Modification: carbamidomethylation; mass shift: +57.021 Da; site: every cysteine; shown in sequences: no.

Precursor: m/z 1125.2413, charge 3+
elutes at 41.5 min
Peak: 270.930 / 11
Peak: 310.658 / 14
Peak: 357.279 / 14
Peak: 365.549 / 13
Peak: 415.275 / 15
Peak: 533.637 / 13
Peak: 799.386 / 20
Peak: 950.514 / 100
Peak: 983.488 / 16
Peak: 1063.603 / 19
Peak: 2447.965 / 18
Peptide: RNFSFFPSVDIVDGGTMAQQLIPLITSYEK
Est. probability: 60%
Next best: none of these (prob. 40%)
Annotation:
Peak: 270.930 / 11 <?>
Peak: 310.658 / 14 <?>
Peak: 357.279 / 14 <?>
Peak: 365.549 / 13 <?>
Peak: 415.275 / 15 <?>
Peak: 533.637 / 13 <?>
Peak: 799.386 / 20 <b6>
Peak: 950.514 / 100 <y8>
Peak: 983.488 / 16 <b8>
Peak: 1063.603 / 19 <y9>
Peak: 2447.965 / 18 <?>

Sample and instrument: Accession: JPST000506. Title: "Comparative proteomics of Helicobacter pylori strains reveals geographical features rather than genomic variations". Recorded for this sample: organism: Helicobacter pylori. The proteins underwent trypsin digestion.